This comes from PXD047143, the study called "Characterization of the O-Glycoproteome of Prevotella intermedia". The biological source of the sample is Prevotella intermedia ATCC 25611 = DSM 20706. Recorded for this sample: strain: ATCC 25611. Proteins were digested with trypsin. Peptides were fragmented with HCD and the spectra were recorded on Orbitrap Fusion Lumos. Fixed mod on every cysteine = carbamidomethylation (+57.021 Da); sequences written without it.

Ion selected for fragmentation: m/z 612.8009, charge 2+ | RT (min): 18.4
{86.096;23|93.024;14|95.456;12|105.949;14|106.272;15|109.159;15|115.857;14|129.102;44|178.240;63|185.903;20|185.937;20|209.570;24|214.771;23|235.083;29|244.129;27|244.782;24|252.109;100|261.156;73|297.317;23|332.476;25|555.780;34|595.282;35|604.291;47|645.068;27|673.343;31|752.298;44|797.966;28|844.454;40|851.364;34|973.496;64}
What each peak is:
- 86.096: Imm-L/I
- 129.102: y1-H2O
- 235.083: b2-NH3
- 244.129: y2-NH3
- 252.109: b2
- 261.156: y2
- 555.780: y10++
- 604.291: prec-NH3++
- 752.298: b7
- 844.454: y8
- 851.364: b8
- 973.496: y9
Top hit: NHEGANEVINK
Chance of being right: 99%
Modified residues: none; Monoisotopic mass: 1223.5895 Da; Matched intensity: 57%; Bonds covered: 6 of 10; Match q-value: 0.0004; Measured neutral mass: 1223.587 Da; Order not shown by the fragments: G4-E7, N10-K11